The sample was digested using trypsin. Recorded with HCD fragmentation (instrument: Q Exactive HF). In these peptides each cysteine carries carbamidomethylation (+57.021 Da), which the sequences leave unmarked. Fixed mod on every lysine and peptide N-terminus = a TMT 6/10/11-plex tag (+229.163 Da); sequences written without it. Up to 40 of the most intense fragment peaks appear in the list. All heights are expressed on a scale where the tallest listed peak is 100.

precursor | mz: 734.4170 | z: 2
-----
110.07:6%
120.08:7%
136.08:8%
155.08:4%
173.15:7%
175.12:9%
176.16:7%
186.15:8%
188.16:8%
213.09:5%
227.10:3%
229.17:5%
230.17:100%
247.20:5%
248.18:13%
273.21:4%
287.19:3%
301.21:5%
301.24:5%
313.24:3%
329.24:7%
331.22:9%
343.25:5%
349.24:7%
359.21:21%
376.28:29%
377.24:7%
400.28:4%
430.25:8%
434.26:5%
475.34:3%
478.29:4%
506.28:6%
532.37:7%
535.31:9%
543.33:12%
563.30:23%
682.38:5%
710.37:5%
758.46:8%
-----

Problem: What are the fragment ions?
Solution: 230.17 cleaved tag | 376.28 y1 | 563.30 b3 | 535.31 a3 | 758.46 y5 | 120.08 imm. F | 532.37 y3 | 349.24 a1 | 377.24 b1 | 434.26 b2 | 682.38 a4 | 710.37 b4 | 475.34 y2

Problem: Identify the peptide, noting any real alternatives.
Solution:
1. FGEFPEGVK, 99%

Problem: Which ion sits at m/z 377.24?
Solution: Peak at m/z 377.24, assigned b1: the first residue (F), charge 1+.